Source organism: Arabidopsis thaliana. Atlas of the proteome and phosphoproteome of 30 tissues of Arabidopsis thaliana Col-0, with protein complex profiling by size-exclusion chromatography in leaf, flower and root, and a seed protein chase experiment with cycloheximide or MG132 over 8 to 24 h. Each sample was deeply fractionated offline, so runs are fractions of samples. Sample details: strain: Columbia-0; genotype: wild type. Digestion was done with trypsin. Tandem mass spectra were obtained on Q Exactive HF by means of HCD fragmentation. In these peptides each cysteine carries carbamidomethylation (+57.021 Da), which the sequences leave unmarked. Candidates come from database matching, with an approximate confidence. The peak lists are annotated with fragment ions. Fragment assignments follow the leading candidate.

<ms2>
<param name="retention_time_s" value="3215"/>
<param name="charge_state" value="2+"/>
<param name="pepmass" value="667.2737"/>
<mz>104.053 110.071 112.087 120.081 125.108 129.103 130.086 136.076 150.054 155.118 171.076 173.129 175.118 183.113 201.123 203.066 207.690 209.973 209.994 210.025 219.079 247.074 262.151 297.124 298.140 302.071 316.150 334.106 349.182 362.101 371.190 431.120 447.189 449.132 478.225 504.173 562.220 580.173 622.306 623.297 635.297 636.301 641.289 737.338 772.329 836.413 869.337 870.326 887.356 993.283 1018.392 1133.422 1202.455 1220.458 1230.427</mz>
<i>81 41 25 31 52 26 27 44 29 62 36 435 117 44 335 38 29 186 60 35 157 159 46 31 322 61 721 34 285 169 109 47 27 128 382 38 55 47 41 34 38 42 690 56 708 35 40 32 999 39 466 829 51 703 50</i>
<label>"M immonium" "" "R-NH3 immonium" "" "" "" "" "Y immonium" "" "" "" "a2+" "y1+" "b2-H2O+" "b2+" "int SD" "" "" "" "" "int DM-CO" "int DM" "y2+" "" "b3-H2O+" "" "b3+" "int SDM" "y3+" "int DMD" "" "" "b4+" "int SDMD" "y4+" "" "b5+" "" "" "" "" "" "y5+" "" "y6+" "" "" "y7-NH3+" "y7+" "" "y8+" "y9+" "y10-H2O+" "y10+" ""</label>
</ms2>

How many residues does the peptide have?
Length: 11 residues.

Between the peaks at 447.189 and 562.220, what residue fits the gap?
The gap is 115.031, which matches aspartate (D), residue mass 115.027.

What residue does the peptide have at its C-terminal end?
Arginine, symbol R.

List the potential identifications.
LSDMDMYESSR (very strong, 99%)

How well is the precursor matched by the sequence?
With a calculated m/z of 667.2736, the error comes to +0.2 ppm.

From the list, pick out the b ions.
b2, b3, b4 and b5.

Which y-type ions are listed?
y1, y2, y3, y4, y5, y6, y7, y8, y9 and y10.

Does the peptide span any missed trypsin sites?
None.